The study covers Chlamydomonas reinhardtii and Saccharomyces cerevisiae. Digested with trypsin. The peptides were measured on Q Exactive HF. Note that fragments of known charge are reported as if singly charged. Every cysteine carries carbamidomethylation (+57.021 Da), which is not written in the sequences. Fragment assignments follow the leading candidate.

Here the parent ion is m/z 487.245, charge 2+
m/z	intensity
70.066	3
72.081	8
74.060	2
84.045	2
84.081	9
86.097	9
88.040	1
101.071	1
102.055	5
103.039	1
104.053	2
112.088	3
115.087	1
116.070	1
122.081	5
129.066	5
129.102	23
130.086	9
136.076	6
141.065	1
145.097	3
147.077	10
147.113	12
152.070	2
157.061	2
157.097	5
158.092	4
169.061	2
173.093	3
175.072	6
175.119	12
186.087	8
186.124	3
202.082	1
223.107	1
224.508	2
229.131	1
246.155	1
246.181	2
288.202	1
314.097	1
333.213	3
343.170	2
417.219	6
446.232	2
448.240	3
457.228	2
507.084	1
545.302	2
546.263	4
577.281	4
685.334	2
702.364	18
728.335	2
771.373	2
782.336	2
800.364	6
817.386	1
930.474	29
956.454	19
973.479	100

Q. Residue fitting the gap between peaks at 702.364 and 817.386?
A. Difference 115.022, in line with aspartate (D) (residue mass 115.027).

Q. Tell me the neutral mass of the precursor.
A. Taking the proton mass 1.00728 off the m/z and then multiplying by 2 gives 972.475 Da.

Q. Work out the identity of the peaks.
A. 175.119: y1 +R, 246.155: y2 +A, 417.219: y4 +GN, 546.263: y5 +E, 702.364: y6 +R, 817.386: y7 +D, 157.097: b1 +[Carbamyl]-I, 728.335: b6, 158.092: y1-NH3, 229.131: y2-NH3, 343.170: y3-NH3, 685.334: y6-NH3, 800.364: y7-NH3, 782.336: b7-NH3, 129.102: a1, 973.479: precursor, 84.045: immonium E-H2O, 86.097: immonium L/I, 88.040: immonium D, 102.055: immonium E, 112.088: immonium R-NH3

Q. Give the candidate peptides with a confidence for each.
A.
  [Carbamyl]-IDREGNAR, probability 85%

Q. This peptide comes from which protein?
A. Small ribosomal subunit protein eS12 (RPS12, P48589, Saccharomyces cerevisiae), residues 106 to 113.

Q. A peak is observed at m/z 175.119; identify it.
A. m/z 175.119: y1, the last residue (R), charge 1+.

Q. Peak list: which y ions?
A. y1, y2, y4, y5, y6 and y7.